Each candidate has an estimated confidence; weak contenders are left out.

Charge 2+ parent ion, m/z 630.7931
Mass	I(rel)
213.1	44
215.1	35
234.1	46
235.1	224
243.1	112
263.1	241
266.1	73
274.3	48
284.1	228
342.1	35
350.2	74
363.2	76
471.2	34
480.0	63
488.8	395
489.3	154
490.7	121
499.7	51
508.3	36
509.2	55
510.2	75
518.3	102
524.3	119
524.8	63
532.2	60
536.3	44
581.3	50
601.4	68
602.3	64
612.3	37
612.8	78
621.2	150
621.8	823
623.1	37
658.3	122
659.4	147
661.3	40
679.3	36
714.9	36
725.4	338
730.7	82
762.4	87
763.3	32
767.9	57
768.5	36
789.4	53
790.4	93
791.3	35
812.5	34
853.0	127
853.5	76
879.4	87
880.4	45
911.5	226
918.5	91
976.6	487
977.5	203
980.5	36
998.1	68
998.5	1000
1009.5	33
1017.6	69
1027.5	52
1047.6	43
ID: VYSWSQFESK 99%
PTMs: none
Monoisotopic mass: 1259.5823 Da
Mass error: -8.4 ppm
Backbone bonds with an ion: 6 of 9
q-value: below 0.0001
Protein: Cytochrome b-c1 complex subunit 8 (AB1Y20_007507, A0AB34IV84)
Residues: 6-15
Order not shown by the fragments: V1-Y2, S5-Q6, S9-K10
Peak labels: y2 (234.1) | y3 (363.2) | y4 (510.2) | y6 (725.4) | y7 (911.5) | y8 (998.5) | b2 (263.1) | b3 (350.2) | b4 (536.3) | b8 (1027.5) | y8-18 (980.5) | y8-18^2 (490.7) | b4-18 (518.3) | b8-18 (1009.5) | a2 (235.1) | a4 (508.3) | prec-18^2 (621.8)

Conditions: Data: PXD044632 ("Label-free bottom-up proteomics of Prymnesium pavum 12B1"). The sample material stems from Prymnesium parvum. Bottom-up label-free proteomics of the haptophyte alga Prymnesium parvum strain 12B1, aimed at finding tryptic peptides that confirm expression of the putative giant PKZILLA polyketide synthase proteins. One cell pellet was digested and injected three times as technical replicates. Conditions of this sample: strain: 12B1; material: lyophilized cell pellet; extract: tryptic peptides (urea/SDS lysate). The protease used was trypsin. These are CID spectra acquired on Orbitrap Fusion. Fragment tolerance: 0.5 m/z.